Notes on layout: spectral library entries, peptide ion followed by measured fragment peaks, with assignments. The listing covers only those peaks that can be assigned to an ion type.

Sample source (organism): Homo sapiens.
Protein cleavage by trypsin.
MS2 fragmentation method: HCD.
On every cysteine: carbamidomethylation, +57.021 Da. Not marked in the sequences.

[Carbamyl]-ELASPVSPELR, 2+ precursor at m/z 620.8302
```
102.06 | 10 "imm E"
145.06 | 9 "a1"
173.06 | 60 "b1"
185.13 | 10 "internal LA"
272.16 | 10 "internal LAS"
286.14 | 74 "b2"
357.18 | 46 "b3"
399.23 | 18 "y7++"
514.30 | 10 "y4"
601.33 | 15 "y5"
797.45 | 100 "y7"
884.48 | 63 "y8"
955.52 | 27 "y9"
```
How sure: confident